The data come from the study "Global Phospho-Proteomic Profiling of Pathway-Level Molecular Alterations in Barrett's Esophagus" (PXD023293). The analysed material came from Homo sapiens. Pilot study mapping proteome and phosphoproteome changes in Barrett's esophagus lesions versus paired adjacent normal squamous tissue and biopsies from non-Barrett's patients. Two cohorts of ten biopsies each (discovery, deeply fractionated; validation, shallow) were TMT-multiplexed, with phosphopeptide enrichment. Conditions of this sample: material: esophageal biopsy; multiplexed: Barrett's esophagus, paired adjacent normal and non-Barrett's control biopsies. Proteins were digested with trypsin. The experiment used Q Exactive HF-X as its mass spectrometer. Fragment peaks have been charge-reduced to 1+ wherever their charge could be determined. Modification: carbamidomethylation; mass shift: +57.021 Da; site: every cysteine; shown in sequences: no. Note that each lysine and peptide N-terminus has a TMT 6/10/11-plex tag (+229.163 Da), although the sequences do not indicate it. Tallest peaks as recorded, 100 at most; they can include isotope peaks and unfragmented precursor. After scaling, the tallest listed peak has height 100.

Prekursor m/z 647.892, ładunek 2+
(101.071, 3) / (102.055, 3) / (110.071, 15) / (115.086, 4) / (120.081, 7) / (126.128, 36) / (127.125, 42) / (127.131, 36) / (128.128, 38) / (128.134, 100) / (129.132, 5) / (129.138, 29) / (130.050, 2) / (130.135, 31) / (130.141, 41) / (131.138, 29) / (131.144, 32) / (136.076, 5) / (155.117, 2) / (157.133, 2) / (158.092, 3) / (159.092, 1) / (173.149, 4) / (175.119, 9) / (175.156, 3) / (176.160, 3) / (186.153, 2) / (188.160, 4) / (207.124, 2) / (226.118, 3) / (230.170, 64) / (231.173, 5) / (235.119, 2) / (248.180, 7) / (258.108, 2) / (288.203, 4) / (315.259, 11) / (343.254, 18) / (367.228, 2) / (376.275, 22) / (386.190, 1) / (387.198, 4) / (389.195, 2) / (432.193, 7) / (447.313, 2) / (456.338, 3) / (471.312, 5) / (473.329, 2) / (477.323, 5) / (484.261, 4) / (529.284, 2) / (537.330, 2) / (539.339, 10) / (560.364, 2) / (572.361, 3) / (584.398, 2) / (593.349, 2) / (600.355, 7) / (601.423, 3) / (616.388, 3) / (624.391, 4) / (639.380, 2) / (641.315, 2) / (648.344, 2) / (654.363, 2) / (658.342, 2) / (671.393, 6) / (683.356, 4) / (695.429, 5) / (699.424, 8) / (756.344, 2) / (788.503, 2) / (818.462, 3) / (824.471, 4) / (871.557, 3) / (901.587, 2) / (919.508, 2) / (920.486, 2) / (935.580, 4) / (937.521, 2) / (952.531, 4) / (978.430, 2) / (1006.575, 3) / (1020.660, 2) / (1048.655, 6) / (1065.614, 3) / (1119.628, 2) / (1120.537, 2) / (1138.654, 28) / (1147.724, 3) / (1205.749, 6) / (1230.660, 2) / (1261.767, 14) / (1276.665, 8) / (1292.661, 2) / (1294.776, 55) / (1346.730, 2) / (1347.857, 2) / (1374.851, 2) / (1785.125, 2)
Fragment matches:
y1 +K: 376.275
y2 +T: 477.323
y3 +F: 624.391
y4 +A: 695.429
y5 +E: 824.471
y6 +Q: 952.531
b1 +L: 343.254
b2 +Q: 471.312
b3 +E: 600.355
b4 +A: 671.393
b5 +F: 818.462
b6 +T: 919.508
b4-NH3: 654.363
a1: 315.259
a3: 572.361
p-NH3++: 639.380
p: 1294.776
imm(Q): 101.071
imm(E): 102.055
imm(F): 120.081
whole tag: 230.170
tag reporter: 126.128
tag reporter: 127.125
tag reporter: 127.131
tag reporter: 128.128
tag reporter: 128.134
tag reporter: 129.132
tag reporter: 129.138
tag reporter: 130.135
tag reporter: 130.141
tag reporter: 131.138
tag reporter: 131.144
whole tag M+1: 231.173
Sequences that fit: {"LQEAFTK": "confident"}
Mods: only the fixed ones; Calculated monoisotopic mass: 1293.7698 Da; Protein: Dedicator of cytokinesis protein 6 (DOCK6, Q96HP0); Location: 1730-1736; Taxon: Homo sapiens; Order not fixed by the main ion series: none